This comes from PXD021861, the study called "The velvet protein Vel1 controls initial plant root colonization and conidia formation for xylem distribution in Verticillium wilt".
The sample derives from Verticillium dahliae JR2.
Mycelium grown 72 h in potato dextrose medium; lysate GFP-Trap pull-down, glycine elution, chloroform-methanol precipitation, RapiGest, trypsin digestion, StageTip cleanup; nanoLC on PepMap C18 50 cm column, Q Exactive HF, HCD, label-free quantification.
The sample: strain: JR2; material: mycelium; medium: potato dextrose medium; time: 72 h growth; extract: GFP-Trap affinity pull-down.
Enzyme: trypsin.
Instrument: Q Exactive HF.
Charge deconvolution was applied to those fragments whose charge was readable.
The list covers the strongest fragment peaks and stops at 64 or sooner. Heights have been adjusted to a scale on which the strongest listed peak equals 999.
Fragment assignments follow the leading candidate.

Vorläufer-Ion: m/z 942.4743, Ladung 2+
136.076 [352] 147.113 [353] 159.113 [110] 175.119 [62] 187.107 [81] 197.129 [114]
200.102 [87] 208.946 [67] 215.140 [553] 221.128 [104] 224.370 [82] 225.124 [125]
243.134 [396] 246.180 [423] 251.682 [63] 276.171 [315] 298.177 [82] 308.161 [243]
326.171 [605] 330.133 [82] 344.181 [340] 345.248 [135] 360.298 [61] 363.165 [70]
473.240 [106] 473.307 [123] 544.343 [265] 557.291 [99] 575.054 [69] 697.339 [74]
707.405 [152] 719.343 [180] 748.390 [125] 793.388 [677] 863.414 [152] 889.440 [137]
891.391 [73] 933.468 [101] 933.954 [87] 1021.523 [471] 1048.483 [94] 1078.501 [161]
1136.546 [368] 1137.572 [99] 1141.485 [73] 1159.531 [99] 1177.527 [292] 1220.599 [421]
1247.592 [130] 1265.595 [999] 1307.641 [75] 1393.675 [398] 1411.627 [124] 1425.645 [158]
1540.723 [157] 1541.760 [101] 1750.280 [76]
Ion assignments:
* 136.08 = imm Y
* 147.11 = y1
* 200.10 = AQ internal
* 215.14 = a2
* 225.12 = b2-H2O
* 243.13 = b2
* 246.18 = y2
* 276.17 = FK internal
* 326.17 = b3-H2O
* 344.18 = b3
* 345.25 = y3
* 363.17 = YAQ internal
* 473.24 = b4-H2O
* 473.31 = y4
* 544.34 = y5
* 697.34 = y12++
* 707.41 = y6
* 748.39 = b6
* 863.41 = b7
* 933.47 = precursor-H2O++
* 933.95 = precursor-NH3++
* 1021.52 = y9
* 1048.48 = b9
* 1136.55 = y10
* 1159.53 = b10-H2O
* 1177.53 = b10
* 1247.59 = y11-H2O
* 1265.60 = y11
* 1393.68 = y12
* 1411.63 = b12
Putative IDs:
* ELTFKEDGQEYAQVVK, 99%
PTMs: none | Chemical formula: C84H130N20O29 | Theoretical neutral mass: 1882.9313 Da | Error: +1.5 ppm | Intensity explained: 68% | From protein: Eukaryotic translation initiation factor 1A (BJF96_g3786, A0A2J8CMQ3) | Location: 25-40 | Precursor neutral mass: 1882.934 Da | Order not fixed by the main ion series: E1-L2, G8-Q9